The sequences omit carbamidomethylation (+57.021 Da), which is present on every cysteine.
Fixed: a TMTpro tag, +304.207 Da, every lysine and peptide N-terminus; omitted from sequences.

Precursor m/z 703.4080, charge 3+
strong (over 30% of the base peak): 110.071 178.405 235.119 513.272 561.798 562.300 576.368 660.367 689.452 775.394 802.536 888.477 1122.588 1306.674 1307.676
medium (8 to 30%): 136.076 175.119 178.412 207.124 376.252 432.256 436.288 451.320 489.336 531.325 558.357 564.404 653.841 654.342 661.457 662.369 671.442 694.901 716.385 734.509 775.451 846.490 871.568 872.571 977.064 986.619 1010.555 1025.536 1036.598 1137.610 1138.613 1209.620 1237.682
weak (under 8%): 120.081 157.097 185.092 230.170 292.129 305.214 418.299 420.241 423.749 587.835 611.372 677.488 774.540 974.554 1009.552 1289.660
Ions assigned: 175.119 [y1 +R], 432.256 [y4 +GIS], 531.325 [y5 +V], 660.367 [y6 +E], 775.394 [y7 +D], 888.477 [y8 +L], 1025.536 [y9 +H], 513.272 [y9²⁺], 1122.588 [y10 +P], 561.798 [y10²⁺], 1209.620 [y11 +S], 1306.674 [y12 +P], 653.841 [y12²⁺], 376.252 [b1 +A], 489.336 [b2 +I], 576.368 [b3 +S], 689.452 [b4 +L], 802.536 [b5 +L], 986.619 [b7 +PS], 558.357 [b3-H2O], 671.442 [b4-H2O], 661.457 [a4], 774.540 [a5], 157.097 [int(VG)], 185.092 [int(PS)], 207.124 [int(PH-CO)], 235.119 [int(PH)], 110.071 [imm(H)], 305.214 [tag ion], 562.300 [y10²⁺ isotope], 654.342 [y12²⁺ isotope], 1307.676 [y12 isotope]
Interpretation: AISLLPSPHLDEVGISR
How sure: confident, 99%
Theoretical neutral mass: 2107.1962 Da
Error: +2.8 ppm
Bond coverage: 14 of 16
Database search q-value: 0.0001
Protein's organism: Homo sapiens

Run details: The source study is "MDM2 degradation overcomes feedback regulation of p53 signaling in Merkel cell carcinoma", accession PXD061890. The sample is from Homo sapiens. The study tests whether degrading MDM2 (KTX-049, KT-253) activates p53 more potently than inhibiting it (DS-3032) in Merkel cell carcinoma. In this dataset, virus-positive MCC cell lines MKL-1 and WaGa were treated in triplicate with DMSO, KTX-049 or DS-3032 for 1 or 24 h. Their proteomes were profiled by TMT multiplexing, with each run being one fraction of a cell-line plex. Protein digestion was performed with trypsin. Instrument: Orbitrap Fusion Lumos (fragmentation by HCD).